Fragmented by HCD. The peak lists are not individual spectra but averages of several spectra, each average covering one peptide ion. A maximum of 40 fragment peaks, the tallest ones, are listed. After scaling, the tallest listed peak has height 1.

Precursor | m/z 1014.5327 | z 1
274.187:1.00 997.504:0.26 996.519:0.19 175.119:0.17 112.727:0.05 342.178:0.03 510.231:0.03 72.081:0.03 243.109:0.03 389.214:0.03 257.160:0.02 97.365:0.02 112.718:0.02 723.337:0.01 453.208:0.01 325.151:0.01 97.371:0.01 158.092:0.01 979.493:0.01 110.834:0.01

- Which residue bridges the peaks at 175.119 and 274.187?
  Difference 99.068, in line with valine (V) (residue mass 99.068).

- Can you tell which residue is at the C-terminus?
  Arginine (R)

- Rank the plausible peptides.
  QNVQGVDVR
Posterior probability: 0.99

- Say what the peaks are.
  V immonium (72.081), y1 (175.119), b2 (243.109), y2 (274.187), b3 (342.178), y3 (389.214), b4-NH3 (453.208), b5-NH3 (510.231), b7-H2O (723.337), precursor-H2O (996.519), precursor-NH3 (997.504)

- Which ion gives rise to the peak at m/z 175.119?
  m/z 175.119 represents y1, namely the last residue (R), charge 1+.

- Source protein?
  L-cystine-binding protein TcyJ (tcyJ, P0AEM9), residues 166 to 174.